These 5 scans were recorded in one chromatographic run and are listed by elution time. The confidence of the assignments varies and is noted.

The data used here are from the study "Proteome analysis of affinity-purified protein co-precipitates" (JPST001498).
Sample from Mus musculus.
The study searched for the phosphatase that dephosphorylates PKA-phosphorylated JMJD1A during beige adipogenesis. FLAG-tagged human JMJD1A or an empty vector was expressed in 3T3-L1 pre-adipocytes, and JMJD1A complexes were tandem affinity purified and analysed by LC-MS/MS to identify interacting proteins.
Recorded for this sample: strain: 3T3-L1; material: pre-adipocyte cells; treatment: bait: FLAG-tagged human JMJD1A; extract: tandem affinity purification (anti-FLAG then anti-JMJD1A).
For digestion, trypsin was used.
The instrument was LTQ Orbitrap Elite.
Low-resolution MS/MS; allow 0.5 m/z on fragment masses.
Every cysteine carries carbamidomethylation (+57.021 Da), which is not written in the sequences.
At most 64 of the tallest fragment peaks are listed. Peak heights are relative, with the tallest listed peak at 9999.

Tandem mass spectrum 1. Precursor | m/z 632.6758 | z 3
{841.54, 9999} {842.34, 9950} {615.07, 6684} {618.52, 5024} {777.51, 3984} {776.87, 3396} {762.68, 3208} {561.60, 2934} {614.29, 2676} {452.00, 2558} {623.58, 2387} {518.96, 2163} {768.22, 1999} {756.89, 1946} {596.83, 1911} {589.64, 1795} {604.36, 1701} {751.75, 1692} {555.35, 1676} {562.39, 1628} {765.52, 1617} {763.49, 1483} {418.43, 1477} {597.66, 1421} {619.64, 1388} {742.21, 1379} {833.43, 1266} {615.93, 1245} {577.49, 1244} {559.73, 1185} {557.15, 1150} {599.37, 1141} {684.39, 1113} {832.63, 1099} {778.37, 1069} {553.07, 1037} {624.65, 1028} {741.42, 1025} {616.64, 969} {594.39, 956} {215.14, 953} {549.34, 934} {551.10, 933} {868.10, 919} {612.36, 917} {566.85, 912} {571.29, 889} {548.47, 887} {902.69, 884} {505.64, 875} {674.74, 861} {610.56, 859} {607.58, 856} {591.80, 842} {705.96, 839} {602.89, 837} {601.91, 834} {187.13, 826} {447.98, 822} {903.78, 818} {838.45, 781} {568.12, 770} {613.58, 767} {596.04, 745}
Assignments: y4 (418.43), y6 (618.52), y7 (765.52), y8 (902.69), y8^2 (452.00), y14^2 (776.87), y15^2 (841.54), b2 (215.14), b6-18 (612.36), y6 isotope (619.64)
Match: TLEANTHVKHFSLAATR, 0.95
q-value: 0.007

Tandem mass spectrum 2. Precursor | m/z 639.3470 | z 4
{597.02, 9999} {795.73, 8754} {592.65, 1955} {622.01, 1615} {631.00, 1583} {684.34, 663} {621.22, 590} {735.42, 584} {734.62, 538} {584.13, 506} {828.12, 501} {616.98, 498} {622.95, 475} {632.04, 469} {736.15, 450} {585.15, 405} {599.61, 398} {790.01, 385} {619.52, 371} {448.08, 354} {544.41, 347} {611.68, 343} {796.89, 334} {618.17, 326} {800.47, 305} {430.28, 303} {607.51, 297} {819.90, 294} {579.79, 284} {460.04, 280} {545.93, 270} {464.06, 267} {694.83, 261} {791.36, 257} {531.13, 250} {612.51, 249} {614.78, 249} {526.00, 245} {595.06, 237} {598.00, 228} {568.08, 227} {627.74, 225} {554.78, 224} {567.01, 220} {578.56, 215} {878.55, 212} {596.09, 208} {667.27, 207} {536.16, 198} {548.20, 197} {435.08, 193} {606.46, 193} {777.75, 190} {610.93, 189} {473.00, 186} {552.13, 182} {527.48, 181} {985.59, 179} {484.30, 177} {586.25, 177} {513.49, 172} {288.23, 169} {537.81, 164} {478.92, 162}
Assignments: y11^2 (619.52), y21^3 (795.73), b13^2 (694.83)
Match: VAPEEHPTLLTEAPLNPKANREK, 0.85 / something else, 0.15
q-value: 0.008

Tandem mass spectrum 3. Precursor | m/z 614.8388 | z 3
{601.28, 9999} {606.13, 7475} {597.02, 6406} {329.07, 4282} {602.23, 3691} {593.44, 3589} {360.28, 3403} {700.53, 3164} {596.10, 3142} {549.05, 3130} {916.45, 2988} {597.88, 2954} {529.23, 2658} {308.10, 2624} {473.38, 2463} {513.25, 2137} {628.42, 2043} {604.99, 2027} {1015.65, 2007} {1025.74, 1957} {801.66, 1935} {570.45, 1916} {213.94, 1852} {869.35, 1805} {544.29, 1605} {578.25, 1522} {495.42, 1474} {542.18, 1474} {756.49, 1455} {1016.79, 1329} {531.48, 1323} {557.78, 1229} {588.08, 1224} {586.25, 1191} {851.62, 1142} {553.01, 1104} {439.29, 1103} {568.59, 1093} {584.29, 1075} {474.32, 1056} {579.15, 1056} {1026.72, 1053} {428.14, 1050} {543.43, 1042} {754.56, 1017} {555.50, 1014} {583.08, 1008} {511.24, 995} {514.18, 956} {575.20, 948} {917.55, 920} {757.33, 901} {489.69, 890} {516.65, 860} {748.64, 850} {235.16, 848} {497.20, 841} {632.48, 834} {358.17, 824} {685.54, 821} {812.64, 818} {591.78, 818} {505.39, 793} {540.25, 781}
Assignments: -
Match: unassigned

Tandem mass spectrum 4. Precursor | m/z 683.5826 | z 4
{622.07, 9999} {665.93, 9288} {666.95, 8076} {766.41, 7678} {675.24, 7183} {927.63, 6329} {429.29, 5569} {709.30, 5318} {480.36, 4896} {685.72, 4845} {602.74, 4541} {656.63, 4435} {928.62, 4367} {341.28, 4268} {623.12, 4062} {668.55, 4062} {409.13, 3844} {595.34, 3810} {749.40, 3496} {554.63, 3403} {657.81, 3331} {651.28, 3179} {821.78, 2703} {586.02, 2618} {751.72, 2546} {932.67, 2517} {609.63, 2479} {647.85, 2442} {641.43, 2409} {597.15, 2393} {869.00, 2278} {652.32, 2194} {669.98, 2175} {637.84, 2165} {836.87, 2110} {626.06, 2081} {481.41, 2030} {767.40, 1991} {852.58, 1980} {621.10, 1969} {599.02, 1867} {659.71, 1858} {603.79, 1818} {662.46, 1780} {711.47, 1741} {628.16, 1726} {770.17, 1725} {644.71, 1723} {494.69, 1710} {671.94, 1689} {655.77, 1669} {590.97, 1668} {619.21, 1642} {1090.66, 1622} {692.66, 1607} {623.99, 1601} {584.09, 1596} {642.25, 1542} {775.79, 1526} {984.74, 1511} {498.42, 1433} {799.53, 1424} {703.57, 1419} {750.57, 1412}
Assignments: -
Match: none found

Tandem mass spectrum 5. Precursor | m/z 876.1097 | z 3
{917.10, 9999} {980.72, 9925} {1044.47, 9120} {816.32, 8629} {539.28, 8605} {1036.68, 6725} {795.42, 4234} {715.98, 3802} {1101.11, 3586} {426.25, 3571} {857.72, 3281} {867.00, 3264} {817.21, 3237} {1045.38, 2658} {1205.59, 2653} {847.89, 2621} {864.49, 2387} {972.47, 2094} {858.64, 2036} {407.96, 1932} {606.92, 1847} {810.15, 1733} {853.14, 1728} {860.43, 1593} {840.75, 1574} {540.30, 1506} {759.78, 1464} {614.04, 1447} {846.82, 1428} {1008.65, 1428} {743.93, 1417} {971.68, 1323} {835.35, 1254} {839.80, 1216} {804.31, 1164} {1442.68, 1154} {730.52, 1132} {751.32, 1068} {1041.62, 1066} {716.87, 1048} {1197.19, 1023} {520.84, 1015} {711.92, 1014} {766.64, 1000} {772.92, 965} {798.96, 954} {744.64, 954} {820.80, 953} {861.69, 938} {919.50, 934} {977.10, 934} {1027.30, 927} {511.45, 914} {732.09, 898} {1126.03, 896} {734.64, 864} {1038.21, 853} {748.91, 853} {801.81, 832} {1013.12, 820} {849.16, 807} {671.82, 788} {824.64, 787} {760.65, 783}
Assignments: y14^2 (772.92), y15^2 (816.32), y18^2 (980.72), y19^2 (1044.47), y20^2 (1101.11), y20^3 (734.64), b4 (426.25), b5 (539.28), b7 (795.42), b19^2 (1027.30), y12-17^2 (671.82), y18-18^2 (971.68), b5 isotope (540.30)
Match: (-17.03)-QISNLQQSISDAEQRGENALKDAK, 0.90
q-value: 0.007